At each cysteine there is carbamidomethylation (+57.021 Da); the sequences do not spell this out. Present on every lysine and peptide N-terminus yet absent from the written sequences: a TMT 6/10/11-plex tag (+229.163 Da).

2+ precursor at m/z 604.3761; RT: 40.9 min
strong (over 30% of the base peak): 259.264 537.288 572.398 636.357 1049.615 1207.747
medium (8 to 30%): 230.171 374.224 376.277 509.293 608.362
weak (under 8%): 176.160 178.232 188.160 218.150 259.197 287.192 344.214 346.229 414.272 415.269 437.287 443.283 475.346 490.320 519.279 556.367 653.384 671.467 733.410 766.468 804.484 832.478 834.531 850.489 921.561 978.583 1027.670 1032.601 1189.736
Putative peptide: GSYVPVK
Confidence: 0.99
PTMs: only the fixed ones
Molecular formula: C51[13C]8H96N10[15N]2O14
Calculated monoisotopic mass: 1206.7378 Da
Precursor mass error: -0.1 ppm
Bonds covered: 6 of 6
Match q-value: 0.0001
Protein's organism: Bacillus subtilis
Measured neutral mass: 1206.738 Da
Order not fixed by the main ion series: none
Matched peaks: tag ion 230.171 | a1 259.197 | b1 287.192 | a2 346.229 | b2 374.224 | y1 376.277 | y2 475.346 | a3 509.293 | b3-H2O 519.279 | b3 537.288 | y3 572.398 | a4 608.362 | b4 636.357 | y4 671.467 | b5 733.410 | a6 804.484 | b6 832.478 | y5 834.531 | y6 921.561 | precursor 1207.747

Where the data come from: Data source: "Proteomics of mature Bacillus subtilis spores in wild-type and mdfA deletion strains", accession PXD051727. The sample is from Bacillus subtilis PY79. The peptides come from proteins digested with trypsin. For these measurements the instrument was Orbitrap Fusion.